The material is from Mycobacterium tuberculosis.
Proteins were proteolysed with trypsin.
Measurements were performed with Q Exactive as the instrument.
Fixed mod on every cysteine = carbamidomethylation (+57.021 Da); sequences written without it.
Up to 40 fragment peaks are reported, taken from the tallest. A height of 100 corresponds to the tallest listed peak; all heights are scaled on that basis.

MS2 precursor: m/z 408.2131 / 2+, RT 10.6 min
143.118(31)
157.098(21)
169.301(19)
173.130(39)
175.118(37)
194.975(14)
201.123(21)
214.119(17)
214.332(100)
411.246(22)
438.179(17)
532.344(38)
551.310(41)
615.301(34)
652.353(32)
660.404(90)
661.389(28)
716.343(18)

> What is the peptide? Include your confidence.
VTGM(+15.99)HVR (0.99)

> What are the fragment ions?
173.130	a2+
175.118	y1+
201.123	b2+
411.246	y3+
615.301	y5+
652.353	y6-CH4SO+
716.343	y6+

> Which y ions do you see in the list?
y1, y3, y5 and y6.

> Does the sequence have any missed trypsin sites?
No missed sites.

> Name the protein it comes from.
Lipoprotein LprA (lprA, P9WK55), residues 60 to 66.

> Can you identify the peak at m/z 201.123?
Ion: b2+. m/z: 201.123. Corresponds to the first 2 residues (VT), charge 1+.